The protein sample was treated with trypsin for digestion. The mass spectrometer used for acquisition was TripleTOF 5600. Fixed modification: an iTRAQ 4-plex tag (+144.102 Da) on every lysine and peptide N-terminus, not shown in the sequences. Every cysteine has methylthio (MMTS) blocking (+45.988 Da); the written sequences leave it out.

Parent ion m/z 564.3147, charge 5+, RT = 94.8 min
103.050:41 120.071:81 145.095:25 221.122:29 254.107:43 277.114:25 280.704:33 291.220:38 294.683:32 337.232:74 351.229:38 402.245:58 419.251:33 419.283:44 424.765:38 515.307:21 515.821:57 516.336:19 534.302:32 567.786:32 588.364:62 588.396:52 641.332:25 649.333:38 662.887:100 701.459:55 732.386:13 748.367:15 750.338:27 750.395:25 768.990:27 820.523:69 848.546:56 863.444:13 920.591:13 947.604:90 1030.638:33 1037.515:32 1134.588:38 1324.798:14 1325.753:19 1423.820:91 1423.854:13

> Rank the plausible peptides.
{"KGNLFVTFEVLFPSSLTDDQK": "near certain, 99%"}

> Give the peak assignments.
291.22 is y1; 351.23 is b4²⁺; 402.25 is y2-NH3; 424.77 is b5²⁺; 515.82 is b7-H2O²⁺; 534.30 is y3; 567.79 is y9²⁺; 588.36 is b3; 641.33 is y10²⁺; 649.33 is y4; 662.89 is b9²⁺; 701.46 is b4; 863.44 is y6; 947.60 is b6; 1030.64 is b7-H2O; 1037.52 is y8; 1134.59 is y9; 1423.82 is b10

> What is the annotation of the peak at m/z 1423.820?
The ion b10 accounts for m/z 1423.820: the first 10 residues (KGNLFVTFEV), charge 1+.